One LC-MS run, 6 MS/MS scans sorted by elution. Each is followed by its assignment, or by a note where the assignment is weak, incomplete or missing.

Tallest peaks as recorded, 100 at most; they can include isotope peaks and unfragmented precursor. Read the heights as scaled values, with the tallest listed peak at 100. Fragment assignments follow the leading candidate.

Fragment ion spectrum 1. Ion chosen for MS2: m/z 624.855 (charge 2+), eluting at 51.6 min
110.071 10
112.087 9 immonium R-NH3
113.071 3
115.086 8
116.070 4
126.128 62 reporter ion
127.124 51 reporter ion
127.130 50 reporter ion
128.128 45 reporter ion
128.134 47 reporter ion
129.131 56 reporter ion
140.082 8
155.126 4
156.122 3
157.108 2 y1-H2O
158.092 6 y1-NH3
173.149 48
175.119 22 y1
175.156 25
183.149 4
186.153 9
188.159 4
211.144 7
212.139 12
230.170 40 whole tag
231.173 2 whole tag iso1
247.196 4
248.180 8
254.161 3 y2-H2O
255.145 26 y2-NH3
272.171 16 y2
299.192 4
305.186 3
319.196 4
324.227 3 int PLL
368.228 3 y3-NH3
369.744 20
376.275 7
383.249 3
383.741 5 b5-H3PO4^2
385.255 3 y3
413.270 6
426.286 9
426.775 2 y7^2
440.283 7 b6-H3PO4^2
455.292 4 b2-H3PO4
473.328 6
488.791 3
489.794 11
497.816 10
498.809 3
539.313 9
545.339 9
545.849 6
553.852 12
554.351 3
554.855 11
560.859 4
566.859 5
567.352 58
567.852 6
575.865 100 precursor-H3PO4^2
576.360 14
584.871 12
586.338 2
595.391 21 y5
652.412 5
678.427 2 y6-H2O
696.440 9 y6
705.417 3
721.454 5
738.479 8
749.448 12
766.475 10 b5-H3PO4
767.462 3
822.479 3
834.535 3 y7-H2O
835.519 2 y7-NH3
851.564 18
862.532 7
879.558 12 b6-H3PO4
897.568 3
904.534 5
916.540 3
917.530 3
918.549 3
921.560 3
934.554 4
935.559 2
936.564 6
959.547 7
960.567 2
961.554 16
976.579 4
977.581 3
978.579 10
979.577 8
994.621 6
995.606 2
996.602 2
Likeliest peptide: [TMT6plex]-S[Phospho]RTPLLPR
Probability: 0.98

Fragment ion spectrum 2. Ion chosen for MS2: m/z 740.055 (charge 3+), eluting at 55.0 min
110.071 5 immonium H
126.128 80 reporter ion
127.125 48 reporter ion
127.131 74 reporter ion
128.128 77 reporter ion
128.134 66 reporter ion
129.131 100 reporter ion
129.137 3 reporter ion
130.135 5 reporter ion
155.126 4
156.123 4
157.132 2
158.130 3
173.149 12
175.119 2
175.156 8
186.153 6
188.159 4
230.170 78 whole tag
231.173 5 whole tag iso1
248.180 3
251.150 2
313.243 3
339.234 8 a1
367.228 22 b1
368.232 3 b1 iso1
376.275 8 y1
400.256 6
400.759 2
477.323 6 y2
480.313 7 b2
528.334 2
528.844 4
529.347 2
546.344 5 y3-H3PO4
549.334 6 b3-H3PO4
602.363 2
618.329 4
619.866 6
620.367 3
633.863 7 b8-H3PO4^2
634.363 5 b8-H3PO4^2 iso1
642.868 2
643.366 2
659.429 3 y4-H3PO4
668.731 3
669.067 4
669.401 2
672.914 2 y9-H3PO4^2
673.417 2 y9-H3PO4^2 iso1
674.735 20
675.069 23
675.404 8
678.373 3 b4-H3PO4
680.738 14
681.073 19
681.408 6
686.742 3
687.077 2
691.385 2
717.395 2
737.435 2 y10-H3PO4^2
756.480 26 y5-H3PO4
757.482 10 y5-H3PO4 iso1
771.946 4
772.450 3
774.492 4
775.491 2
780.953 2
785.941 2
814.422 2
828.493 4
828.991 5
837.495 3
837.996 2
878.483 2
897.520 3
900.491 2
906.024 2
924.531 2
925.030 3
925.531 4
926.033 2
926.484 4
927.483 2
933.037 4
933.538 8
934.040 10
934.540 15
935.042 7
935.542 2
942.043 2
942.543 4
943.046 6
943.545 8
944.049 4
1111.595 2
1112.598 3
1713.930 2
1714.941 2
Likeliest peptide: [TMT6plex]-HLS[Phospho]ESSGK[TMT6plex]PLS[Phospho]TK[TMT6plex]
Probability: 0.85

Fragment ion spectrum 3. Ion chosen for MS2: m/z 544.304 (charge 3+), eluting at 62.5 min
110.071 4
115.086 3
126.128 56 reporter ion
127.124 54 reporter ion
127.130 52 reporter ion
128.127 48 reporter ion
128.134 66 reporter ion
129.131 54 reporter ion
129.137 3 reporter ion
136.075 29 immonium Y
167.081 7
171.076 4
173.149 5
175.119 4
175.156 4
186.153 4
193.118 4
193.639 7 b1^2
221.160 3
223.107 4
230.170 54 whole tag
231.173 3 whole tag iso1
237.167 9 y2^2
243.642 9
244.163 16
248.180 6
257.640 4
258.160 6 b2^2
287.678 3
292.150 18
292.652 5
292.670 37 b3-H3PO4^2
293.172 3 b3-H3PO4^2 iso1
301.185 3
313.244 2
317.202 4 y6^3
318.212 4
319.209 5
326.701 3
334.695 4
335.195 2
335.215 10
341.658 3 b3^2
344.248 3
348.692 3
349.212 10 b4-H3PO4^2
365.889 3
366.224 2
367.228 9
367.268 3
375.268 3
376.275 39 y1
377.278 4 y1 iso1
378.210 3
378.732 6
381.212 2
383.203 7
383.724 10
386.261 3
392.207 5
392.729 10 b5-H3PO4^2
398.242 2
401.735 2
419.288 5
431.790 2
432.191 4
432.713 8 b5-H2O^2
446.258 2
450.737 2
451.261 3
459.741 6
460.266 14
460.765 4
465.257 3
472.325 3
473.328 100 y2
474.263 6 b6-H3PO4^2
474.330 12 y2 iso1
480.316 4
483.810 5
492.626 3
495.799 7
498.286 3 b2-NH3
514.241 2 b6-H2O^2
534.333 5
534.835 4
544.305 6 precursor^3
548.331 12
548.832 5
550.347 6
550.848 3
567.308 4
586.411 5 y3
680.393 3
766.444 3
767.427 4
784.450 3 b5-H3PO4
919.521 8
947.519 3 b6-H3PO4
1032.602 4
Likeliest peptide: [TMT6plex]-RES[Phospho]LSYIPK[TMT6plex]
Probability: 0.99

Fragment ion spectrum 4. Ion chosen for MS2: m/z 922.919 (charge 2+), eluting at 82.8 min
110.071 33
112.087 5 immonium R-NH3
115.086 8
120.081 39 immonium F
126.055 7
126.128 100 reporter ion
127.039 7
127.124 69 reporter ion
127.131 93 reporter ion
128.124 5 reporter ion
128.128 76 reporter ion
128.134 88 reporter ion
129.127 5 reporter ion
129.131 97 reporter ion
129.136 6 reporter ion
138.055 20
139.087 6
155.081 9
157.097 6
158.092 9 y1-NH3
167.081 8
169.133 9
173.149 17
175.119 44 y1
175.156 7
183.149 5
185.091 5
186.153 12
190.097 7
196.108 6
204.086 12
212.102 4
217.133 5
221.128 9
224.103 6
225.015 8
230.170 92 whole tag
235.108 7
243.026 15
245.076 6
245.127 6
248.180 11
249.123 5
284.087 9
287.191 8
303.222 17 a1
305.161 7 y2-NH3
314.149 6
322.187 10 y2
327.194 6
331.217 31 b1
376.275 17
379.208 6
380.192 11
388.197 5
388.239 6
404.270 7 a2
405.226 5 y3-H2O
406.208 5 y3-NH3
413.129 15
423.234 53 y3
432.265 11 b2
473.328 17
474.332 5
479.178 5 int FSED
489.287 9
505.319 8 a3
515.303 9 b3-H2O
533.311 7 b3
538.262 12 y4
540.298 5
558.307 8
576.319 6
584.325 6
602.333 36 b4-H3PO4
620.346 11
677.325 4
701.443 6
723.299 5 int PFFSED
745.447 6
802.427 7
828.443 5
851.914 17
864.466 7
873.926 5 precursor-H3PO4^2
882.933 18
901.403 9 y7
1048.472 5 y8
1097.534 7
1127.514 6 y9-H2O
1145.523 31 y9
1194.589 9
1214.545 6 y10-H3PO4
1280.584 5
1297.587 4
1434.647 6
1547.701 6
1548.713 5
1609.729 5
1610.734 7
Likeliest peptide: [TMT6plex]-TTTS[Phospho]PFFSEDTFR
Probability: 0.98

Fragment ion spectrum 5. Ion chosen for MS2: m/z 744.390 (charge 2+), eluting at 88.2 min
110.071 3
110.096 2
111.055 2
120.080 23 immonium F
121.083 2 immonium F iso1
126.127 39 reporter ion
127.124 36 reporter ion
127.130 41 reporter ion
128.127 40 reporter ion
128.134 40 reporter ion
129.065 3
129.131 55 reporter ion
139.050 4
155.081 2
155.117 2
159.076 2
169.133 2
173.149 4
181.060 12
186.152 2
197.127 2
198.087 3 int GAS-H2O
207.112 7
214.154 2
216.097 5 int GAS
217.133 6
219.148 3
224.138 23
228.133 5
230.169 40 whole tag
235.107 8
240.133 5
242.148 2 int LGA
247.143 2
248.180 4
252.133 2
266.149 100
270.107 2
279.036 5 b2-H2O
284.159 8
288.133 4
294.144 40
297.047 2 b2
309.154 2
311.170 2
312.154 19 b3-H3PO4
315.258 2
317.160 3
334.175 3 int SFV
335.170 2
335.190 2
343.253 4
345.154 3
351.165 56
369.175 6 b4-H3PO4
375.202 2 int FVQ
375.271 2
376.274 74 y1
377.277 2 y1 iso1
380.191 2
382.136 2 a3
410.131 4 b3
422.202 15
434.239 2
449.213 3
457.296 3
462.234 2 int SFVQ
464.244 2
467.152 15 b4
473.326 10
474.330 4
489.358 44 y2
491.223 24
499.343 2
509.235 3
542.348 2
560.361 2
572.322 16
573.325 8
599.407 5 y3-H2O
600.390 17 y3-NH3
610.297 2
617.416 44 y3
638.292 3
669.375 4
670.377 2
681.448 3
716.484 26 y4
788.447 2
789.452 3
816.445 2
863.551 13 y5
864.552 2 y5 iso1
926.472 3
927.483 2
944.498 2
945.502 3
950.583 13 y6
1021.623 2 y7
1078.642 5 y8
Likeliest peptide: [Acetyl]-SS[Phospho]LGASFVQIK[TMT6plex]
Probability: 0.80
Other contenders: [Acetyl]-S[Phospho]SLGASFVQIK[TMT6plex], probability 0.20
These differ only in where the modification sits.

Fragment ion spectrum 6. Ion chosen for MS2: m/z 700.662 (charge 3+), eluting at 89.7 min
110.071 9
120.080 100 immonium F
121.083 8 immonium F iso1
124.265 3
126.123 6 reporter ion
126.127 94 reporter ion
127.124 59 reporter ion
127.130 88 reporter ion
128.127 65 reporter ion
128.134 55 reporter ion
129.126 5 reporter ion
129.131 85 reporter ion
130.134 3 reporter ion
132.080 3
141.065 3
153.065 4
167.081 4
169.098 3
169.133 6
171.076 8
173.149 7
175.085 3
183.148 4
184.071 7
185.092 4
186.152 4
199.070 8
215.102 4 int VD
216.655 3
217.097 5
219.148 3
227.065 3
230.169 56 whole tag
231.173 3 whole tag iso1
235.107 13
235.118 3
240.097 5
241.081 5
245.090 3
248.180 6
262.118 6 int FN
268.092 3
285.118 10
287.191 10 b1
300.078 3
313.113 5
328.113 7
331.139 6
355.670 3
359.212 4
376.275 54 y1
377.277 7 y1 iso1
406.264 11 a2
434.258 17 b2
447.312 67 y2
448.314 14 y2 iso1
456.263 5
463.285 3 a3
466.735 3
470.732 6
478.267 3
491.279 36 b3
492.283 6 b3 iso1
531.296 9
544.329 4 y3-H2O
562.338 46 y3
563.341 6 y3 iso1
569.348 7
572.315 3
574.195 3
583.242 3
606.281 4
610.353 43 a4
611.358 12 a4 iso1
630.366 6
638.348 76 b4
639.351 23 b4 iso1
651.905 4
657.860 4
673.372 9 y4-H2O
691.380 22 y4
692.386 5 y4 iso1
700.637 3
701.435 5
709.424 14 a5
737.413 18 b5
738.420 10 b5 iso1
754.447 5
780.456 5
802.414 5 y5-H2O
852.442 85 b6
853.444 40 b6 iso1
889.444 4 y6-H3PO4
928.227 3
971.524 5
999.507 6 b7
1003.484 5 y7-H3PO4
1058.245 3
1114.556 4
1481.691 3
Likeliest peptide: [TMT6plex]-GFGFVDFNS[Phospho]EEDAK[TMT6plex]
Probability: 0.99

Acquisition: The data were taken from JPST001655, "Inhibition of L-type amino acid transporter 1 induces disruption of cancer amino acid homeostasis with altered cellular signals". The sample was obtained from Homo sapiens. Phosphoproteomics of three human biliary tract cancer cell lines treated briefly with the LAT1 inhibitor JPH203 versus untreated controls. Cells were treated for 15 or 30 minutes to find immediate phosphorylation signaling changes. Sample conditions: material: biliary tract cancer cells; strain: KKU-100; time: 15 min; extract: Fe(III)-IMAC phosphopeptide enrichment. Proteins were subjected to digestion with trypsin. Acquisition was done on Q Exactive.